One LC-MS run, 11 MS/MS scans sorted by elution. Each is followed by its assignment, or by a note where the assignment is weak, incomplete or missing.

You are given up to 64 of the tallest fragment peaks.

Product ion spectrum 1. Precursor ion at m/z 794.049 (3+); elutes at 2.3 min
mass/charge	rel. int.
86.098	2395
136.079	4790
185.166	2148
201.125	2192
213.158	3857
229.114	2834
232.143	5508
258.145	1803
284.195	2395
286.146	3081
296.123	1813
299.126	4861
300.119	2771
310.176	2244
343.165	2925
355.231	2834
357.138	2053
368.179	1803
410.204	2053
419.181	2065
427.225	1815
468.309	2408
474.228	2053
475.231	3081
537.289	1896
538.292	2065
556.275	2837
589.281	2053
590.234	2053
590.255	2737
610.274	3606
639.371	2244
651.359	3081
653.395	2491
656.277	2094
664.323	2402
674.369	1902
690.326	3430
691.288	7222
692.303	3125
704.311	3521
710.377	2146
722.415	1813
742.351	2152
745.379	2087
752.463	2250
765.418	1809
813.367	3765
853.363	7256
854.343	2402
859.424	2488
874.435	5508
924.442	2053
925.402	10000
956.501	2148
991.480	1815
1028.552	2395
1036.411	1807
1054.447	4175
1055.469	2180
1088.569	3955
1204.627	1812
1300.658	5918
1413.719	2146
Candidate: LVAAINAVTSETGVEAYTDQN(deam)GR - near certain, 98%
Modified residues: deamidation on N21
Matched intensity: 29%
Peak identities: y2 232.143, y4 475.231, y5 590.255, y6 691.288, y8 925.402, y9 1054.447, b2 213.158, b3 284.195, b4 355.231, b5 468.309, b7 653.395, b8 752.463, a2 185.166, internal TGV 258.145, immonium L/I 86.098

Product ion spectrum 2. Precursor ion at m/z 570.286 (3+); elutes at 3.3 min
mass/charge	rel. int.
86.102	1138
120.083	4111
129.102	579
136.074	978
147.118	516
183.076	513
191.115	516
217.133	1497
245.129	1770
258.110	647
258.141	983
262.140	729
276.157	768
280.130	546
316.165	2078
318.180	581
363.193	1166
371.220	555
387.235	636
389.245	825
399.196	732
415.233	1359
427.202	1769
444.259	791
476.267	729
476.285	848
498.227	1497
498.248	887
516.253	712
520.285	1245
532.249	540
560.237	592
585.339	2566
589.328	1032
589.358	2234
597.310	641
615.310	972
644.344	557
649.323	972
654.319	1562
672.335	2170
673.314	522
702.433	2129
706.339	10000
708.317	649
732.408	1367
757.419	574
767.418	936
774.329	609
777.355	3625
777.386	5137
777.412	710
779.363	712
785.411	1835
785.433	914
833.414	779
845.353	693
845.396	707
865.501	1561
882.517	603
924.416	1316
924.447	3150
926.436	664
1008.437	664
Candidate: EAPFAVGLFAGEMLEK - near certain, 99%
Modified residues: none
Matched intensity: 62%
Peak identities: y2 276.157, y3 389.245, y4 520.285, y5 649.323, y6 706.339, y7 777.386, y8 924.447, y11²⁺ 597.310, b5 516.253, b6 615.310, b7 672.335, b8 785.411, y1-H2O 129.102, y2-H2O 258.141, y5-H2O²⁺ 316.165, b2-H2O 183.076, b3-H2O 280.130, b4-H2O 427.202, b5-H2O 498.227, b7-H2O 654.319, b8-H2O 767.418, a7 644.344, a8 757.419, internal PF-CO 217.133, internal PF 245.129, internal AGE 258.110, internal FAV 318.180, internal PFAV 415.233, internal PFAVGL 585.339, immonium F 120.083

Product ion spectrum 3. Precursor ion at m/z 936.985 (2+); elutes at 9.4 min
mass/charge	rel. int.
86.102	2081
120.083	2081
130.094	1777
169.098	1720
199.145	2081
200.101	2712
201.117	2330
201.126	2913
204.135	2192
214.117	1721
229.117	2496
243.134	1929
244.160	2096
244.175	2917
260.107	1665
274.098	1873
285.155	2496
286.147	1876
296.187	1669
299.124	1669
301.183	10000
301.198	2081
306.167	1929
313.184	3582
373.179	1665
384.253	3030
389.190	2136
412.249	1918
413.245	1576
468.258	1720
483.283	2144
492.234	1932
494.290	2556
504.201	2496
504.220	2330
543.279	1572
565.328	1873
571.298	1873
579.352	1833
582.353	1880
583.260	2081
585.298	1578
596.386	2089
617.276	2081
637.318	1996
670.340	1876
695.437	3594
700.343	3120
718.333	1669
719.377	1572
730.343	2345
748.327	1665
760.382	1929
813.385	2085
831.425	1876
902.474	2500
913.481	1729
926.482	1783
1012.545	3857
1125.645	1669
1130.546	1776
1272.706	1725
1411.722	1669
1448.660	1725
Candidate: DLGSLDFIVH(cam)SVAFAPK - long shot, 20% or DLGSLDFIVHSVAFAPK(cam) - long shot, 20%
Localization is not certain.
Peak identities (first sequence): y8 913.481, y9 1012.545, y10 1125.645, y11 1272.706, b2 229.117, b4 373.179, b13 1411.722, b7-H2O 730.343, a2 201.126, immonium F 120.083

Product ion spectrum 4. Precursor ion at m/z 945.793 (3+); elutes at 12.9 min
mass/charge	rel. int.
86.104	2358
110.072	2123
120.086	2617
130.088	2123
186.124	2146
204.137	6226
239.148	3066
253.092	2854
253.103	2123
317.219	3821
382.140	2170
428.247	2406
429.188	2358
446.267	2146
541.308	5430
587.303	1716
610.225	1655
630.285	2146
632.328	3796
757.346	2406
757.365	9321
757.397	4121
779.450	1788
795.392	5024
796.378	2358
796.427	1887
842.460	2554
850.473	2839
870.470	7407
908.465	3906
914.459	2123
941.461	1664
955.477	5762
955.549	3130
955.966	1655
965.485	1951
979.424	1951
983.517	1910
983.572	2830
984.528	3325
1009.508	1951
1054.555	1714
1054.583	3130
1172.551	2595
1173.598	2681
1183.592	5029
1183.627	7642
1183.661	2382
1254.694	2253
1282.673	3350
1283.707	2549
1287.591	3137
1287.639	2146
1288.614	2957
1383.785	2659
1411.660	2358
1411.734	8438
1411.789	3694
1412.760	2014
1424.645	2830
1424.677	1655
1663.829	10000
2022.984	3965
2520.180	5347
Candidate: VRLGDTDLIAEVEHDYTIYGEELK(cam) - likely, 70%
Peak identities: y1 204.137, y2 317.219, y3 446.267, y5 632.328, y6 795.392, y7 908.465, y8 1009.508, y10 1287.591, y11 1424.677, b5 541.308, b7 757.397, b8 870.470, b10 1054.583, b11 1183.627, b13 1411.734, b15 1663.829, y1-H2O 186.124, y3-H2O 428.247, b2-NH3 239.148, b17-H2O²⁺ 955.477, b17-NH3²⁺ 955.966, b18-H2O 2022.984, internal HD 253.092, immonium H 110.072

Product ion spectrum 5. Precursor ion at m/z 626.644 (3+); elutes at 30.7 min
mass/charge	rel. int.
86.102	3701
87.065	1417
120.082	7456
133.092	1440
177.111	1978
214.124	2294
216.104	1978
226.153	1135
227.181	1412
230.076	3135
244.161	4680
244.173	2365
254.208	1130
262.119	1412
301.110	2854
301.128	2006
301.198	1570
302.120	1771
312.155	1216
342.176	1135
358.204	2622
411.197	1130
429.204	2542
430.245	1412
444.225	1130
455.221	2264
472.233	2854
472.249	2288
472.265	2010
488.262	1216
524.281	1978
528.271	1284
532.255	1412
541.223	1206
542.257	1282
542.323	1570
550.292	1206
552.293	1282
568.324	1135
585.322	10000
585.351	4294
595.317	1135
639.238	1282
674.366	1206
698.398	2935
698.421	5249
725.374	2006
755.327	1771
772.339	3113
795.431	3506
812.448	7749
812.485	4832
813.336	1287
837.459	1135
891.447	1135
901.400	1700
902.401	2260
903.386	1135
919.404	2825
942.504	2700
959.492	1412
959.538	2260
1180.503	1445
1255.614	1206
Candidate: VNNTLN(deam)DFFNLLNNPK - very likely, 95%
Modified residues: deamidation on N6
Matched intensity: 50%
Peak identities: y2 244.161, y3 358.204, y4 472.249, y5 585.322, y6 698.421, y7 812.448, y8 959.538, y12²⁺ 725.374, b4 429.204, b7 772.339, b8 919.404, b10 1180.503, y2-H2O 226.153, y4-NH3 455.221, y7-NH3 795.431, y8-NH3 942.504, b4-H2O 411.197, b5-H2O 524.281, b7-NH3 755.327, b8-H2O 901.400, b8-NH3 902.401, internal LNN 342.176, immonium F 120.082

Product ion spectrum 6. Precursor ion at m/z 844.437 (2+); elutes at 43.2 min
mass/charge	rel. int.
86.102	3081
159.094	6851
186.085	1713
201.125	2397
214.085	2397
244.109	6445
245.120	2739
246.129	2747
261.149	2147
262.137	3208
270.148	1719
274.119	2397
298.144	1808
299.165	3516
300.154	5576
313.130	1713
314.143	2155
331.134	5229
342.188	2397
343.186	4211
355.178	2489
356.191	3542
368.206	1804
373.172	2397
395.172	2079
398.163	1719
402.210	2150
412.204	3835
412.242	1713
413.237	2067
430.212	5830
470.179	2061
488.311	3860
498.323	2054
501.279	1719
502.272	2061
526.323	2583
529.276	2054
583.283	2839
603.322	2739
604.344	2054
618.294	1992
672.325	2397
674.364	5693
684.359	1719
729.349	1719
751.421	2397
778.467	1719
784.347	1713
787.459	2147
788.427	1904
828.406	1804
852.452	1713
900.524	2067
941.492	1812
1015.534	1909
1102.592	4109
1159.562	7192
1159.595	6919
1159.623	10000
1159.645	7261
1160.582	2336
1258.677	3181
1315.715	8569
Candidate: VSWGVGSDLLADIIDK - near certain, 99%
Modified residues: none
Matched intensity: 39%
Peak identities: y2 262.137, y4 488.311, y6 674.364, y7 787.459, y8 900.524, y10 1102.592, y11 1159.623, y12 1258.677, y13 1315.715, b4 430.212, b5 529.276, b3-H2O 355.178, b4-H2O 412.204, a4 402.210, a5 501.279, internal LAD 300.154, internal GSDL 373.172, internal DLLA 413.237, immonium W 159.094

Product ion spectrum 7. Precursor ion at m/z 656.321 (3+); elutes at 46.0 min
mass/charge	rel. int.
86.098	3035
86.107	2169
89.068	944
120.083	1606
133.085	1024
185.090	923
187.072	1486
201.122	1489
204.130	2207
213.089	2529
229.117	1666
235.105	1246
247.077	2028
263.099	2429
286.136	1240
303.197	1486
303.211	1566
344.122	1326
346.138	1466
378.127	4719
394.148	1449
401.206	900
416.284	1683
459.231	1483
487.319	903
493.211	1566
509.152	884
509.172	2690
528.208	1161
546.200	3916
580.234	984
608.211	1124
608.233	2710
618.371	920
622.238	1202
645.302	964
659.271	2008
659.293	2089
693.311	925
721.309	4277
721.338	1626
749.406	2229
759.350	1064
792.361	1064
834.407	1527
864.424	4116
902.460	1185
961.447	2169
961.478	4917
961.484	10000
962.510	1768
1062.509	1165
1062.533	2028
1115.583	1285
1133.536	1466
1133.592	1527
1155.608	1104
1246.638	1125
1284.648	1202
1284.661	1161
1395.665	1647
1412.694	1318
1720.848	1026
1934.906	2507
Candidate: no reliable match

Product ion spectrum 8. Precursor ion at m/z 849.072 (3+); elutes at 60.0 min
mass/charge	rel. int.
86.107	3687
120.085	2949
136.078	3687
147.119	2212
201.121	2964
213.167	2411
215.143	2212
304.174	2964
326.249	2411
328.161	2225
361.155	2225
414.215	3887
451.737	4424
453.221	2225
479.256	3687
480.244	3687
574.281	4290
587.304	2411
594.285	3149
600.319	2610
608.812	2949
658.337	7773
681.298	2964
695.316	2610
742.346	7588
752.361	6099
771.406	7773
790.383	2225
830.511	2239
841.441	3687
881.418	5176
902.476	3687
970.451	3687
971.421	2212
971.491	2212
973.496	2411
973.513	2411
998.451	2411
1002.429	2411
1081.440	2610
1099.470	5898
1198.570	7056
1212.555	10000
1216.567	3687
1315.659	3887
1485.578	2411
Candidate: AQLHHAIMSASSVIEEVFN(deam)DFAK - likely, 80%
Peak identities: y4 480.244, y6 742.346, y8 970.451, y10 1212.555, b5 587.304, b6 658.337, b8 902.476, b8²⁺ 451.737, b11²⁺ 574.281, y2-NH3 201.121, b9-H2O 971.491, b12-H2O 1216.567, b13-H2O 1315.659

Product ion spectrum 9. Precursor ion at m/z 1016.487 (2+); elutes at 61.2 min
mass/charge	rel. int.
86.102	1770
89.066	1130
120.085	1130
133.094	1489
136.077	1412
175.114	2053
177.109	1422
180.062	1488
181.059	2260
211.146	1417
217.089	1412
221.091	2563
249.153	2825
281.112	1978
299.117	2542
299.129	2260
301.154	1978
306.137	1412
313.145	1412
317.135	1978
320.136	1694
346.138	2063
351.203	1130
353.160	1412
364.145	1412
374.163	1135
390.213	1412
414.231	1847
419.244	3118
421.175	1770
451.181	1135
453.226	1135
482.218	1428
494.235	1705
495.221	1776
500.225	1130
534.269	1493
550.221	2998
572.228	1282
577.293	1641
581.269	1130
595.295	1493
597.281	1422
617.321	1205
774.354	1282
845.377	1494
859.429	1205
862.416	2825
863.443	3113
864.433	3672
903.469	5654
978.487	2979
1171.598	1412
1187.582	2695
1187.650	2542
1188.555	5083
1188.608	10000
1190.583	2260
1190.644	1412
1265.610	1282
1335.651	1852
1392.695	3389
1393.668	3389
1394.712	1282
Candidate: LYDTFGFPLDLTN(deam)DMLR - toss-up, 60%
Peak identities: y3 419.244, y4 534.269, y7 863.443, y10 1188.608, y11 1335.651, y12 1392.695, immonium Y 136.077

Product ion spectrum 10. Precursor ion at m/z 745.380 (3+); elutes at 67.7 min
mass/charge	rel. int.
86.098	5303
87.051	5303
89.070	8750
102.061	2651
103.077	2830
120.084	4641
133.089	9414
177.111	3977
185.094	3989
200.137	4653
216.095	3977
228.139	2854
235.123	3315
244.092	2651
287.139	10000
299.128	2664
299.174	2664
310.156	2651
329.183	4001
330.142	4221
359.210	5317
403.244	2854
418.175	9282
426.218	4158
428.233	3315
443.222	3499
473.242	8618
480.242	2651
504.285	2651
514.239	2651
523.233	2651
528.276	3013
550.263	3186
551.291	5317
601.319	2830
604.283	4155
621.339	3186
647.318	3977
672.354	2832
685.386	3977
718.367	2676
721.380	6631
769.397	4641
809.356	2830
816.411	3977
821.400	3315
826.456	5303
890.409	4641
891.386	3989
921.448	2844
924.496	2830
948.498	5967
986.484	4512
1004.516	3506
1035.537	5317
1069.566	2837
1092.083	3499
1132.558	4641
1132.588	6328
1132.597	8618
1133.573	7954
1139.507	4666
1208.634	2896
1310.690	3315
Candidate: (cam)-TQMPFLDLVPSNLGLAGFEK - long shot, 35%
Peak identities: y4 480.242, y5 551.291, y7 721.380, y9 948.498, y10 1035.537, y11 1132.597, b2 287.139, b3 418.175, b7 890.409, b8-NH3 986.484, internal PFLDLV 685.386, immonium L/I 86.098

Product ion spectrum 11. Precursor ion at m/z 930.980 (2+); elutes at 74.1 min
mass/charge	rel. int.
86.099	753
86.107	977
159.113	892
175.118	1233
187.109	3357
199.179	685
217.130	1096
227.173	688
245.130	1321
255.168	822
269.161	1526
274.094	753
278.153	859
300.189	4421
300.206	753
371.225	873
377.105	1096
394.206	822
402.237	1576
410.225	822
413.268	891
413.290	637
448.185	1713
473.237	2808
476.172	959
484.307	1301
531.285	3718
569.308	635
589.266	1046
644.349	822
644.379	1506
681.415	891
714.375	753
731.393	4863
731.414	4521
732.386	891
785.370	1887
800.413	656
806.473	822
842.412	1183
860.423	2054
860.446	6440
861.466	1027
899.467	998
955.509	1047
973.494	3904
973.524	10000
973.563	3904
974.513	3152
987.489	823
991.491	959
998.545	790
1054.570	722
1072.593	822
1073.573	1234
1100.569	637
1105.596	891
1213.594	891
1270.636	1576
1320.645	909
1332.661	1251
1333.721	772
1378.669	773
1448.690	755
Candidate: SVLIAGPC(triox)VIESLENLR - very likely, 90%
Modified residues: trioxidation on C8
Matched intensity: 45%
Species: Helicobacter pylori
Peak identities: y1 175.118, y3 402.237, y4 531.285, y5 644.379, y6 731.414, y7 860.446, y8 973.524, y9 1072.593, y11 1320.645, y13 1448.690, b2 187.109, b3 300.189, b4 413.268, b5 484.307, y6-NH3 714.375, y8-H2O 955.509, y9-H2O 1054.570, a2 159.113, internal LI-CO 199.179, internal LI 227.173, immonium L/I 86.099

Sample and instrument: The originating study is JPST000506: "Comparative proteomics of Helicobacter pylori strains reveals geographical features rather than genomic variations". Sample details: organism: Helicobacter pylori. Proteins were cut into peptides with trypsin.